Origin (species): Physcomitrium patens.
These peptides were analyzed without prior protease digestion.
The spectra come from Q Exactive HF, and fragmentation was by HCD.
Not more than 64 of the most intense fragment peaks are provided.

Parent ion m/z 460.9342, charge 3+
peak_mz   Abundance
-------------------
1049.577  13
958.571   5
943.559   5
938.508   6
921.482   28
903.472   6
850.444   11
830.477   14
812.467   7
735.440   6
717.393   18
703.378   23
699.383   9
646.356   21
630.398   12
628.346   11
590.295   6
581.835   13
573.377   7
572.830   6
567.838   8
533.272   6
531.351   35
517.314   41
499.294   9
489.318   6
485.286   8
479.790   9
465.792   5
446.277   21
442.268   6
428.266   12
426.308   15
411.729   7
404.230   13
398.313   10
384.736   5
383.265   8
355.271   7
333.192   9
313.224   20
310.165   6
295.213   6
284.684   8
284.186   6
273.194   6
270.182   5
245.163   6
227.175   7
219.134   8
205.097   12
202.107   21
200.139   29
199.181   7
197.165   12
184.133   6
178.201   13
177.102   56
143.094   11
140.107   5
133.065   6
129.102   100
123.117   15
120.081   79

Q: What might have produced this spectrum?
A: GFKIAEGFAKIIS
Estimated probability: 0.99
Lower-ranked matches: none

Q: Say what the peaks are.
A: imm(F) (120.081), a2 (177.102), int. II-CO (199.181), int. AK (200.139), b2 (205.097), y2 (219.134), int. II (227.175), int. KIA (313.224), b3 (333.192), int. KII (355.271), int. GFAK (404.230), int. AKII (426.308), b4-H2O (428.266), int. KIAE (442.268), b4 (446.277), a5 (489.318), b5 (517.314), y5 (531.351), b11-H2O++ (572.830), b11++ (581.835), b6-H2O (628.346), b6 (646.356), b7 (703.378), y7 (735.440), b8 (850.444), b9-H2O (903.472), b9 (921.482), b10 (1049.577)

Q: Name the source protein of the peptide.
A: Uncharacterized protein (LOC112291799, A0A2K1JIX3), residues 232 to 244.